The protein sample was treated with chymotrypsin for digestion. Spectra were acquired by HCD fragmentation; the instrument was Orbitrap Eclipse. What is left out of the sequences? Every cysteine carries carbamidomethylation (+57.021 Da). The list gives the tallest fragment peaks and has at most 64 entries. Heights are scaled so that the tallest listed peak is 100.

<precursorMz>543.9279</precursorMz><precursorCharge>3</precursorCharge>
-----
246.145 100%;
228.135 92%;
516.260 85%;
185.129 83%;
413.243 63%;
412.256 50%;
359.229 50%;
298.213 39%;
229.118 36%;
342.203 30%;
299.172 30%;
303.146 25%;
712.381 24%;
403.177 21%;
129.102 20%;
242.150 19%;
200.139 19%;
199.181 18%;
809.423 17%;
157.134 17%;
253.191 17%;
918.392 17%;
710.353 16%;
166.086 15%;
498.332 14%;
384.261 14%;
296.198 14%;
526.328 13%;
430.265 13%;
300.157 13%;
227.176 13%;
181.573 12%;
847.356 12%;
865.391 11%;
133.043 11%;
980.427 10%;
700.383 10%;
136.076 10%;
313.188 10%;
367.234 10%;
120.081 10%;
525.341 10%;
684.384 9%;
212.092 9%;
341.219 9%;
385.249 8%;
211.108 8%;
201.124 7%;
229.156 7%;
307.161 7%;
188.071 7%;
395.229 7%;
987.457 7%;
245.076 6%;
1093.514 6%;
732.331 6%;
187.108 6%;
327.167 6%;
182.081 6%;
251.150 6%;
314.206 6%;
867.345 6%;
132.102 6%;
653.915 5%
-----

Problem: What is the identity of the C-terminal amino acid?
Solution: Phenylalanine, symbol F.

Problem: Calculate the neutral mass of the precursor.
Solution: 1628.762 Da, i.e. (m/z − 1.00728) × 3.

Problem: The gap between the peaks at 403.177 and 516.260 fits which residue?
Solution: Measured gap 113.083 versus residue mass 113.084: a match to leucine or isoleucine (L/I).

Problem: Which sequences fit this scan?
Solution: RMDLPVADDNTVHF [99%]

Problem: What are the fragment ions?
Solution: 120.081 = F immonium | 166.086 = y1 | 303.146 = y2 | 307.161 = b5^2 | 403.177 = b3 | 516.260 = b4 | 684.384 = a6 | 712.381 = b6 | 732.331 = y6 | 847.356 = y7 | 918.392 = y8

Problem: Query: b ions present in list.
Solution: b3, b4, b5 and b6.

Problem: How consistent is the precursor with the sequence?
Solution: Calc. m/z 543.9278, error +0.1 ppm.

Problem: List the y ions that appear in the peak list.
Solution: y1, y2, y6, y7 and y8.